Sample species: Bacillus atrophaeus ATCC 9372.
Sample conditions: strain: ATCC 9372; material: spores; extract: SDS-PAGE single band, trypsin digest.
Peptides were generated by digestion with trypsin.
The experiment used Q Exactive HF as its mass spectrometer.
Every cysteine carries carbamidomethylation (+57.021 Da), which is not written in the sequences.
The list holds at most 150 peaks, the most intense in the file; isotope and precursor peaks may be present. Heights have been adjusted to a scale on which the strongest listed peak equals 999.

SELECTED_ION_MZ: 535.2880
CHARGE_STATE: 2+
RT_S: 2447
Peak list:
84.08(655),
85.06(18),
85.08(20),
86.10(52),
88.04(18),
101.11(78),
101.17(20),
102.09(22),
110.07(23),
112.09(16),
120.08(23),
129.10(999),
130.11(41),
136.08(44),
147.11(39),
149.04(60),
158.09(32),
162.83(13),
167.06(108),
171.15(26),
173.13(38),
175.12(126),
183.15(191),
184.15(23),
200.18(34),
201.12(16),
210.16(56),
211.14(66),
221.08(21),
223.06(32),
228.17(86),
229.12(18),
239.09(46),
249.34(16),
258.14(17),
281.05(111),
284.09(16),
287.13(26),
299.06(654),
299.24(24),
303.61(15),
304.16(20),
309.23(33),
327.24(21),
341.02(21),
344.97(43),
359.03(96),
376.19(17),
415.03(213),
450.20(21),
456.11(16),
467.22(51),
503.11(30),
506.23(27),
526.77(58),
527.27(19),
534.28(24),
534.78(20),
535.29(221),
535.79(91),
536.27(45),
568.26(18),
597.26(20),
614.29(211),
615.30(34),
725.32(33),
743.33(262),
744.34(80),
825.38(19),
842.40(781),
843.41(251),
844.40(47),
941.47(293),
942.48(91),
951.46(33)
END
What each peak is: 175.12 y1 +R; 304.16 y2 +E; 467.22 y3 +Y; 614.29 y4 +F; 743.33 y5 +E; 842.40 y6 +V; 941.47 y7 +V; 228.17 b2 +KV; 327.24 b3 +V; 158.09 y1-NH3; 287.13 y2-NH3; 450.20 y3-NH3; 597.26 y4-NH3; 725.32 y5-H2O; 825.38 y6-NH3; 210.16 b2-H2O; 211.14 b2-NH3; 309.23 b3-H2O; 101.11 a1; 200.18 a2; 299.24 a3; 526.77 p-NH3^2; 535.29 p^2; 84.08 imm. K-NH3; 112.09 imm. R-NH3; 120.08 imm. F; 136.08 imm. Y; 85.08 imm. K-NH3 13C; 535.79 p^2 13C; 615.30 y4 13C; 744.34 y5 13C; 843.41 y6 13C; 942.48 y7 13C
Peptide: KVVEFYER (near certain)
Modified residues: none
Monoisotopic mass: 1068.5604 Da
Bond coverage: 7 of 7
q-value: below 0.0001